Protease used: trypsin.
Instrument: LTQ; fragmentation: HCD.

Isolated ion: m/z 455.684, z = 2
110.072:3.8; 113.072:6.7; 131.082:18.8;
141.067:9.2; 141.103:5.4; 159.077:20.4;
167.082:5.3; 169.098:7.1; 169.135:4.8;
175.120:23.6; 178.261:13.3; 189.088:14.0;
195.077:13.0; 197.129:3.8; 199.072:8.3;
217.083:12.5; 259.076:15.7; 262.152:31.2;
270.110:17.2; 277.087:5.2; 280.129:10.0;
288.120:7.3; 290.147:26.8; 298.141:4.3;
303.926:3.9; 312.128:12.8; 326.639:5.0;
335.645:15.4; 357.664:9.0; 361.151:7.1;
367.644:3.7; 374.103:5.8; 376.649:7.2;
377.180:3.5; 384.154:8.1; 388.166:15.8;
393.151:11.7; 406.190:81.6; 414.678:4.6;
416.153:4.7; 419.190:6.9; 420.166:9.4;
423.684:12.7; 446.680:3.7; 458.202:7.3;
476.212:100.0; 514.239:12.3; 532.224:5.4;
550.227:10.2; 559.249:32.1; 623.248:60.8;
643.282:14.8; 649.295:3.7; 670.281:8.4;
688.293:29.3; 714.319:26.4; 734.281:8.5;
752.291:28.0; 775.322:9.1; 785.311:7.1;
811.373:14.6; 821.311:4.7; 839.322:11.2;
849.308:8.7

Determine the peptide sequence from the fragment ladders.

Precursor (2+) at m/z 455.684: neutral mass 909.353 Da.

Here is the y series, read from the C-terminus and starting from water plus a proton (19.018):
y1 175.120: +156.102 = R
y2 290.147: +115.027 = D
y3 419.190: +129.043 = E
y4 476.212: +57.022 = G
y5 623.248: +147.036 = M(+15.99)
y6 752.291: +129.043 = E
y7 839.322: +87.031 = S
Interval from the last y ion to the full peptide (MH+): 71.04 = A

Series: b; read from: N-terminus; start: a proton (1.007):
b2 159.077: +158.070 = maybe A + S, or G + T; order not shown
b3 288.120: +129.043 = E

The spectrum is assigned to ASEM(ox)GEDR, calculated mass 909.350 Da.

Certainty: 99%
Marked peaks: y1 at 175.120 | y2 at 290.147 | y3 at 419.190 | y4 at 476.212 | y5 at 623.248 | y5++ at 312.128 | y6 at 752.291 | y6++ at 376.649 | y7 at 839.322 | y7++ at 420.166 | b2 at 159.077 | b3 at 288.120 | y4-H2O at 458.202 | y5-CH4SO at 559.249 | y5-CH4SO++ at 280.129 | y6-CH4SO at 688.293 | y6-H2O at 734.281 | y6-H2O++ at 367.644 | y7-CH4SO at 775.322 | y7-H2O at 821.311 | y7-CH4SO++ at 388.166 | b2-H2O at 141.067 | b3-H2O at 270.110 | a2 at 131.082 | precursor-CH4SO++ at 423.684 | precursor-H2O++ at 446.680 | internal SE-CO at 189.088 | internal SE-H2O at 199.072 | internal SE at 217.083 | internal EM(ox)-H2O at 259.076 | internal EM(ox) at 277.087